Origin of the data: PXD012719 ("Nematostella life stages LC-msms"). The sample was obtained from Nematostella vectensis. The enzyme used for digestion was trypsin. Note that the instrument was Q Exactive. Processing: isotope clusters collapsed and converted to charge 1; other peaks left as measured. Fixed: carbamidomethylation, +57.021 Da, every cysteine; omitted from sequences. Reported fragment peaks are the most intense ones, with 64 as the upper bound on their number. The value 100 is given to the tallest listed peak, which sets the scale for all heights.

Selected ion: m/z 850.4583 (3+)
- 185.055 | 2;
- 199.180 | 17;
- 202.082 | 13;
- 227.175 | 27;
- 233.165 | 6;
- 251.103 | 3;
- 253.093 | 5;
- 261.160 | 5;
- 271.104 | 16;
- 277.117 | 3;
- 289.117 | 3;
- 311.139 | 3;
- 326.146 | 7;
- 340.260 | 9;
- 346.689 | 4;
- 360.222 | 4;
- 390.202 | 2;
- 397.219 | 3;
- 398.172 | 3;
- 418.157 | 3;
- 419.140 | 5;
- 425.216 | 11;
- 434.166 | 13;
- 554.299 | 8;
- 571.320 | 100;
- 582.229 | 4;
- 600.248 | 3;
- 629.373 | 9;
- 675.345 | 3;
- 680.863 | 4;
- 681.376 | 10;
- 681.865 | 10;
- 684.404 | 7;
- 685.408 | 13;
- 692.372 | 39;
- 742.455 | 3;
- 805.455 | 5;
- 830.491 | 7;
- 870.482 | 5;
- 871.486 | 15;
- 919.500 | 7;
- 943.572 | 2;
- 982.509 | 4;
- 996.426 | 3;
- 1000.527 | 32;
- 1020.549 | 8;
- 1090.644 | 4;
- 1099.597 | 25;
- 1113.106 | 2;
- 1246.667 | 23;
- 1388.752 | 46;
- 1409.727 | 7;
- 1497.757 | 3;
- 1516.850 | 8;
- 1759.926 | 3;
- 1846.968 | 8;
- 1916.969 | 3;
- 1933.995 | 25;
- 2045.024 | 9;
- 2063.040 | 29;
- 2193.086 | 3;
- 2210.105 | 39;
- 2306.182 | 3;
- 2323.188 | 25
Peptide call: LLLFESSNEKPGTLTNLPAYVSR 98%
Mods: none; Mass error: -0.2 ppm; Matched intensity: 51%; Backbone bonds with an ion: 12 of 22; Species: Nematostella vectensis
Ions assigned:
- 185.055 | 2 <?>;
- 199.180 | 17 <a2>;
- 202.082 | 13 <SN internal>;
- 227.175 | 27 <b2>;
- 233.165 | 6 <LF-28 internal>;
- 251.103 | 3 <?>;
- 253.093 | 5 <?>;
- 261.160 | 5 <LF internal>;
- 271.104 | 16 <SSN-18 internal>;
- 277.117 | 3 <FE internal>;
- 289.117 | 3 <SSN internal>;
- 311.139 | 3 <?>;
- 326.146 | 7 <?>;
- 340.260 | 9 <b3>;
- 346.689 | 4 <y6(2+)>;
- 360.222 | 4 <?>;
- 390.202 | 2 <LFE internal>;
- 397.219 | 3 <?>;
- 398.172 | 3 <?>;
- 418.157 | 3 <ESSN internal>;
- 419.140 | 5 <?>;
- 425.216 | 11 <?>;
- 434.166 | 13 <?>;
- 554.299 | 8 <?>;
- 571.320 | 100 <?>;
- 582.229 | 4 <?>;
- 600.248 | 3 <?>;
- 629.373 | 9 <?>;
- 675.345 | 3 <y6-17>;
- 680.863 | 4 <?>;
- 681.376 | 10 <?>;
- 681.865 | 10 <?>;
- 684.404 | 7 <?>;
- 685.408 | 13 <?>;
- 692.372 | 39 <y6>;
- 742.455 | 3 <?>;
- 805.455 | 5 <y7>;
- 830.491 | 7 <?>;
- 870.482 | 5 <?>;
- 871.486 | 15 <?>;
- 919.500 | 7 <y8>;
- 943.572 | 2 <?>;
- 982.509 | 4 <?>;
- 996.426 | 3 <?>;
- 1000.527 | 32 <?>;
- 1020.549 | 8 <y9>;
- 1090.644 | 4 <?>;
- 1099.597 | 25 <?>;
- 1113.106 | 2 <?>;
- 1246.667 | 23 <?>;
- 1388.752 | 46 <y13>;
- 1409.727 | 7 <?>;
- 1497.757 | 3 <?>;
- 1516.850 | 8 <y14>;
- 1759.926 | 3 <y16>;
- 1846.968 | 8 <y17>;
- 1916.969 | 3 <y18-17>;
- 1933.995 | 25 <y18>;
- 2045.024 | 9 <y19-18>;
- 2063.040 | 29 <y19>;
- 2193.086 | 3 <y20-17>;
- 2210.105 | 39 <y20>;
- 2306.182 | 3 <y21-17>;
- 2323.188 | 25 <y21>